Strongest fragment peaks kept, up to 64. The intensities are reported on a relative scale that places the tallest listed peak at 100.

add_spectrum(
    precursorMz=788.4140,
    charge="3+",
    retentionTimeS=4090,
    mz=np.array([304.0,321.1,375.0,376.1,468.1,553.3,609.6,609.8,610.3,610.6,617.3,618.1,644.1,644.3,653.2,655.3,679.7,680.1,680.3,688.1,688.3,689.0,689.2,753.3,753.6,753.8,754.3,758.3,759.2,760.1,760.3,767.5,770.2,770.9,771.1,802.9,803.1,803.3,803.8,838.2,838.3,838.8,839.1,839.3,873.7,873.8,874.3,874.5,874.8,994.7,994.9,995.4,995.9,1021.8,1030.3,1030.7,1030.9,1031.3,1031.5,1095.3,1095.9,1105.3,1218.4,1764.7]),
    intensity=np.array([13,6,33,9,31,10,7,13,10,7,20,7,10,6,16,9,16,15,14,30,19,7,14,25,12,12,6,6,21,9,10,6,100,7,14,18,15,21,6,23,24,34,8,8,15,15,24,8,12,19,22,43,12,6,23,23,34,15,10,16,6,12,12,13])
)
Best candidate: [+304.2071]-LAETQEEISAEVAAK[+114.0317]AER (very likely)
Molecular formula: C94[13C]7H168N24[15N]2O38; Precursor error: +0.6 ppm; Bond coverage: 10 of 17; Protein: Putative RNA-binding protein Luc7-like 2 (LUC7L2, Q9Y383); Order taken from the database: L1-E7, A10-E11
Marked peaks:
995.4	b15++
1030.9	b16++
838.8	b13++
375.0	y3
688.1	y5
753.3	b11++
874.3	b14++
803.3	b12++
759.2	y6
617.3	y4
679.7	b10-H2O++
653.2	b9++
1095.3	b17++
304.0	y2
609.8	b8++
1218.4	b8
1105.3	b7
553.3	b7++
760.1	y6 13C
376.1	y3 13C
644.3	b9-H2O++

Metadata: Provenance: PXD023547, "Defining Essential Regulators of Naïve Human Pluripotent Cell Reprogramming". The sample was obtained from Homo sapiens. The sample: material: pluripotent stem cell chromatin; extract: anti-PCGF3+5 chromatin immunoprecipitation (RIME). The proteins had been digested by trypsin. Acquired on Orbitrap Fusion Lumos with CID. Expect fragment mass errors of up to 0.5 m/z.